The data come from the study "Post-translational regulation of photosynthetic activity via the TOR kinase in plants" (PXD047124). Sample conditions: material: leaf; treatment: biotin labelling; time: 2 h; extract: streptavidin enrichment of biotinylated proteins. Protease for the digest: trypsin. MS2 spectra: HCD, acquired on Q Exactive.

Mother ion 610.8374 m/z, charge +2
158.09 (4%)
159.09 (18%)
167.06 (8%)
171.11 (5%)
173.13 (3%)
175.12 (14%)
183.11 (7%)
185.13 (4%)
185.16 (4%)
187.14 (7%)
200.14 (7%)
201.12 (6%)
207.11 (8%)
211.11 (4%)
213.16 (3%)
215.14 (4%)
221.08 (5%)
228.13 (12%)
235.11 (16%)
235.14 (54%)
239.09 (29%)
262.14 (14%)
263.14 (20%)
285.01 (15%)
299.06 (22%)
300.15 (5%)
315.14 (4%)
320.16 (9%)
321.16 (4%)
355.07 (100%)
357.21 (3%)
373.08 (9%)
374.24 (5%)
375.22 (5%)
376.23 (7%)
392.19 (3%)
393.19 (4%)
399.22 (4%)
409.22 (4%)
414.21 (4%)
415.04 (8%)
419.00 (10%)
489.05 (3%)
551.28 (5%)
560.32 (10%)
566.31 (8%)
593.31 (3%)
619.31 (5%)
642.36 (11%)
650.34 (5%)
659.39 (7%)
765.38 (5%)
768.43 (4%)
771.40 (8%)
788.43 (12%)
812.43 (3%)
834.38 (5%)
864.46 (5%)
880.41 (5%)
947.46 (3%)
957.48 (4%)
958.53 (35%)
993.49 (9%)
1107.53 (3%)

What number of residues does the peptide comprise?
Residues: 10.

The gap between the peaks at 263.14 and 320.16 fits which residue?
It works out to 57.02, which fits glycine (G) (residue mass 57.02).

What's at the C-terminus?
K = lysine.

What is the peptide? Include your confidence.
1) YVGIEVWQVK - confident, 99%

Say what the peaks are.
374.24: y3, 560.32: y4, 659.39: y5, 788.43: y6, 958.53: y8, 263.14: b2, 320.16: b3, 357.21: y3-17, 642.36: y5-17, 771.40: y6-17, 957.48: b8-18, 235.14: a2, 300.15: internal GIE, 399.22: internal VGIE, 414.21: internal VWQ, 159.09: imm(W)

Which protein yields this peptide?
Calreticulin (LOC104234366, A0A1U7XIC5, Nicotiana sylvestris), residues 328 to 337 (not unique: other genes encoding it, 7).